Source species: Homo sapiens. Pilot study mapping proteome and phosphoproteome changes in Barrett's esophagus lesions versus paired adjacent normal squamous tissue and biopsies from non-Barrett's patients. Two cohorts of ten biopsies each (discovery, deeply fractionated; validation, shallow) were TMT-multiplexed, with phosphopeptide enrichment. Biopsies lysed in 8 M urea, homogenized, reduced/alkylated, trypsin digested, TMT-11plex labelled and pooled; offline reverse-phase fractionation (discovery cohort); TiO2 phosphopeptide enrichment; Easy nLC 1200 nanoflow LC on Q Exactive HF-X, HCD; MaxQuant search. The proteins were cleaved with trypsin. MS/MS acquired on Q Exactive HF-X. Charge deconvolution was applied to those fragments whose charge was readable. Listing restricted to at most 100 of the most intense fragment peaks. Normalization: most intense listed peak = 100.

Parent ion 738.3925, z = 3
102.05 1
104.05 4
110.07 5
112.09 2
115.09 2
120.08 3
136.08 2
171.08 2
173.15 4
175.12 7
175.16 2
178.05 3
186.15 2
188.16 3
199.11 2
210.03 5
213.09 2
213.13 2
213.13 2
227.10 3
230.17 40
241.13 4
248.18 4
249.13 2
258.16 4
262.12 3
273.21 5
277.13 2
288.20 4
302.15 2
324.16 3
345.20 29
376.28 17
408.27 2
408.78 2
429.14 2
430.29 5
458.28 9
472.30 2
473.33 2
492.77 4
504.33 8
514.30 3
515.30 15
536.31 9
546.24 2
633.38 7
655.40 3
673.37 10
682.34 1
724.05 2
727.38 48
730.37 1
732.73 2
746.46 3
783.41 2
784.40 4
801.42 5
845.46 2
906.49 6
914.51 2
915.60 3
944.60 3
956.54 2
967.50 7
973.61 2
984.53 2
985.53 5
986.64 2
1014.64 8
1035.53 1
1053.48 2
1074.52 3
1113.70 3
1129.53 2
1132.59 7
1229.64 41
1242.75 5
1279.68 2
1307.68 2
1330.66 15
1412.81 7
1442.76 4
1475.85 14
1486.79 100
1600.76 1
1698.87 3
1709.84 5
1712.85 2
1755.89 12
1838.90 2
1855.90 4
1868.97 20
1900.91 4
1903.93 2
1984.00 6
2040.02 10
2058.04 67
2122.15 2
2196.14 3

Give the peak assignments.
376.28 → y1+
504.33 → y2+
633.38 → y3+
746.46 → y4+
906.49 → y5+
1035.53 → y6+
1132.59 → y7+
1229.64 → y8+
1486.79 → y10+
1698.87 → y12+
1755.89 → y13+
1868.97 → y14+
345.20 → b1+
458.28 → b2+
515.30 → b3+
727.38 → b5+
984.53 → b7+
492.77 → b7++
1307.68 → b10+
1709.84 → b13+
967.50 → b7-NH3+
430.29 → a2+
956.54 → a7+
1279.68 → a10+
199.11 → int. PE-CO
213.09 → int. PD
227.10 → int. PE
258.16 → int. TR
324.16 → int. PPE
102.05 → immonium E
112.09 → immonium R-NH3
230.17 → intact tag

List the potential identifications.
  (+229.16)-DLGPDTRPPEC(+57.02)IEQK(+229.16) (almost certain, 99%)

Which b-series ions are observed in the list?
b1, b2, b3, b5, b7, b10 and b13.

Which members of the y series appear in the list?
y1, y2, y3, y4, y5, y6, y7, y8, y10, y12, y13 and y14.